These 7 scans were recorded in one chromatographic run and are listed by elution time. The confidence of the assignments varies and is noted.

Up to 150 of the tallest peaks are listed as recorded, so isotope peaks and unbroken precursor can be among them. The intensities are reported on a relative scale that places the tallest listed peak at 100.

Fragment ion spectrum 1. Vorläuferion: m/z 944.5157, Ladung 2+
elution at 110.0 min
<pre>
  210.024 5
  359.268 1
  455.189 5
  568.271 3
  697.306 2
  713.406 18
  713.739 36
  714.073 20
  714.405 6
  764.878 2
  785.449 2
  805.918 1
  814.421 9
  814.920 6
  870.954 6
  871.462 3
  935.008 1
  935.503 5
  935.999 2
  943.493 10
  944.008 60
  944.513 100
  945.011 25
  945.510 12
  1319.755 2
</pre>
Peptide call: DTTHLEGKELEFKVIK at M+1
P(correct): 0.90
Labelled peaks:
- 944.51: p²⁺ 13C
- 944.01: p²⁺
- 945.01: p²⁺ 13C2
- 945.51: p²⁺ 13C3
- 814.42: b14²⁺
- 814.92: b14²⁺ 13C
- 870.95: b15²⁺
- 455.19: b4
- 935.50: p-NH3²⁺
- 568.27: b5
- 871.46: b15²⁺ 13C
- 1319.76: y11
- 936.00: p-NH3²⁺ 13C
- 697.31: b6
- 785.45: y13²⁺
- 764.88: b13²⁺
- 935.01: p-H2O²⁺
- 805.92: b14-NH3²⁺
- 359.27: y3

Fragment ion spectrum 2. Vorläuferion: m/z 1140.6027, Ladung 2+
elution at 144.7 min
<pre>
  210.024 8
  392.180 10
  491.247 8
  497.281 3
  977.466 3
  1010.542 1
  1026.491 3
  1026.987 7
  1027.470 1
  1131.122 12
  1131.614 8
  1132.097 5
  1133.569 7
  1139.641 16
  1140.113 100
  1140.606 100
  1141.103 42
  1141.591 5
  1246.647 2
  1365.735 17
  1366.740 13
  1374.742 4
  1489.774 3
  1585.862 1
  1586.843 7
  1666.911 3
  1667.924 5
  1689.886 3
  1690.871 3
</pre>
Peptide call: VEYVVSLDKLGVHDVEHVGGK at M+1
P(correct): 0.90
Labelled peaks:
- 392.18: b3
- 491.25: b4
- 1133.57: y11
- 1374.74: y13
- 1689.89: y16
- 497.28: y5
- 1489.77: y14
- 1246.65: y12

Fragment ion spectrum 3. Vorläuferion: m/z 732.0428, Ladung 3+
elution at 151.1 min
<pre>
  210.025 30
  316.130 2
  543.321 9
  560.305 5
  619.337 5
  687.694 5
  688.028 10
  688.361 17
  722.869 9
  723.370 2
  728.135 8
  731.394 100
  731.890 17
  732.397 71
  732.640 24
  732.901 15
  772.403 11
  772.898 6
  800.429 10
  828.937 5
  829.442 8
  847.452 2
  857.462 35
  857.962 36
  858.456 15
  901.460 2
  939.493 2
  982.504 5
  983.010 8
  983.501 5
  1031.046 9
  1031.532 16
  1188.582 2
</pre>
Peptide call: MPSYPWLVENKLDGKDTAK at M+2
P(correct): 0.90
Labelled peaks:
- 857.96: y15²⁺ 13C
- 857.46: y15²⁺
- 688.36: y18³⁺ 13C2
- 858.46: y15²⁺ 13C2
- 688.03: y18³⁺ 13C
- 800.43: y14-NH3²⁺
- 1031.05: y18²⁺
- 983.01: y17²⁺ 13C
- 829.44: y8-H2O
- 687.69: y18³⁺
- 619.34: y6
- 982.50: y17²⁺
- 847.45: y8
- 316.13: b3

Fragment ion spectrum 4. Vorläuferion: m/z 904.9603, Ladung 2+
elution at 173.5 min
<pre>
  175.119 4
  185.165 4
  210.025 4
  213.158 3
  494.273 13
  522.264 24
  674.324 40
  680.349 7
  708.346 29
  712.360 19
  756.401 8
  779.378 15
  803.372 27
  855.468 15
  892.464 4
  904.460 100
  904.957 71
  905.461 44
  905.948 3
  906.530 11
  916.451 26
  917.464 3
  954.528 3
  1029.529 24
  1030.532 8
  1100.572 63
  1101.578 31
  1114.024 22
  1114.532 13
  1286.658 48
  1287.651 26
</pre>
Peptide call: ALAEHWALIEPLC(cam)ER at M+1
P(correct): 0.70
Close rivals: ALAEHWALLEPLC(cam)ER at M+1 [0.25]
Labelled peaks (first sequence):
- 904.46: p²⁺
- 904.96: p²⁺ 13C
- 1100.57: y9
- 1286.66: y10
- 905.46: p²⁺ 13C2
- 674.32: y5
- 1101.58: y9 13C
- 708.35: b6
- 803.37: y6
- 916.45: y7
- 1287.65: y10 13C
- 1029.53: y8
- 522.26: b5
- 712.36: y11²⁺
- 779.38: b7
- 494.27: b9-H2O²⁺
- 1030.53: y8 13C
- 680.35: a6
- 892.46: b8
- 175.12: y1

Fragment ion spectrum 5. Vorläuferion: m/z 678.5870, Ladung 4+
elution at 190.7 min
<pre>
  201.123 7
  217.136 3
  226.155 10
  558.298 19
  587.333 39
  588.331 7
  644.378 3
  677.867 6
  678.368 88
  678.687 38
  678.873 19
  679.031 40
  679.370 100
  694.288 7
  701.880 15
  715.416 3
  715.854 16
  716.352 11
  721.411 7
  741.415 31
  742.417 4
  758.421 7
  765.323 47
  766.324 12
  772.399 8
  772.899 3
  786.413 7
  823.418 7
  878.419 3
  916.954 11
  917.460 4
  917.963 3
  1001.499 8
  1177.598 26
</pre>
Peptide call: NAHNADAALSTTLANMLMEPGHFRK at M+1
P(correct): 0.90
Labelled peaks:
- 765.32: b8
- 587.33: y4
- 741.42: y6
- 715.85: y12²⁺
- 766.32: b8 13C
- 716.35: y12²⁺ 13C
- 916.95: y16²⁺
- 1001.50: y8
- 772.40: y13²⁺
- 694.29: b7
- 588.33: y4 13C
- 201.12: internal LS
- 917.46: y16²⁺ 13C
- 742.42: y6 13C
- 917.96: y16²⁺ 13C2
- 772.90: y13²⁺ 13C
- 878.42: b9

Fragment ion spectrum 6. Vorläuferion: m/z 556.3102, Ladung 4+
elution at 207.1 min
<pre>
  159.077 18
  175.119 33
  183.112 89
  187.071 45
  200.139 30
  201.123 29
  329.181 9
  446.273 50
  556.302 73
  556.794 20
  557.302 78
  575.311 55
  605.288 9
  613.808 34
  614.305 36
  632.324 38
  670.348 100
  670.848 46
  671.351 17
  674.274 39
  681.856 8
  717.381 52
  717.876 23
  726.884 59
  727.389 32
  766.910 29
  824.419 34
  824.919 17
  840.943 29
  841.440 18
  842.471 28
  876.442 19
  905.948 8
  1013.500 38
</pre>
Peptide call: LSQLVDIILDGAHLKGNGAMR at M+1
P(correct): 0.90
Labelled peaks:
- 670.35: y13²⁺
- 183.11: b2-H2O
- 726.88: y14²⁺
- 670.85: y13²⁺ 13C
- 614.31: y12²⁺ 13C
- 613.81: y12²⁺
- 175.12: y1
- 727.39: y14²⁺ 13C
- 201.12: b2
- 840.94: y16²⁺
- 841.44: y16²⁺ 13C
- 671.35: y13²⁺ 13C2
- 329.18: b3
- 605.29: y6

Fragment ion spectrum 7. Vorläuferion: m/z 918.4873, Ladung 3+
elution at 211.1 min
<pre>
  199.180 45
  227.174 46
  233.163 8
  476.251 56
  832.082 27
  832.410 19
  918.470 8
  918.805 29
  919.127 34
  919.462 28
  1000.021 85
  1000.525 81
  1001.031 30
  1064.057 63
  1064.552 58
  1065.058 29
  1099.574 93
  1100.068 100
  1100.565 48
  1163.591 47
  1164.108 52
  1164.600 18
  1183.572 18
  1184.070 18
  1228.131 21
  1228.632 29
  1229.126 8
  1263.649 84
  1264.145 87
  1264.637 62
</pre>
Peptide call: ILAEQAQGEAVLLAERDIEEQASIR at M+1
P(correct): 0.90
Labelled peaks:
- 1100.07: y20²⁺ 13C
- 1099.57: y20²⁺
- 1264.15: y23²⁺ 13C
- 1000.02: y18²⁺
- 1263.65: y23²⁺
- 1000.53: y18²⁺ 13C
- 1064.06: y19²⁺
- 1264.64: y23²⁺ 13C2
- 1064.55: y19²⁺ 13C
- 1100.57: y20²⁺ 13C2
- 1163.59: y21²⁺
- 227.17: b2
- 199.18: a2
- 1001.03: y18²⁺ 13C2
- 1228.63: y22²⁺ 13C
- 1065.06: y19²⁺ 13C2
- 1228.13: y22²⁺
- 1229.13: y22²⁺ 13C2

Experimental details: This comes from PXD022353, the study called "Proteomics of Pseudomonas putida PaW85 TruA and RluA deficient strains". The sample material stems from Pseudomonas putida KT2440. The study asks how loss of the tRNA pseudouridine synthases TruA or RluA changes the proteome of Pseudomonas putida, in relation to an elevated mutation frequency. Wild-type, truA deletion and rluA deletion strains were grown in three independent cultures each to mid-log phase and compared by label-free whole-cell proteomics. The sample: strain: PaW85 (KT2440 isogenic); material: whole cells; genotype: wild type; medium: M9 glucose + casamino acids; time: mid-log phase. Enzyme: trypsin. The instrument in this experiment was LTQ Orbitrap XL.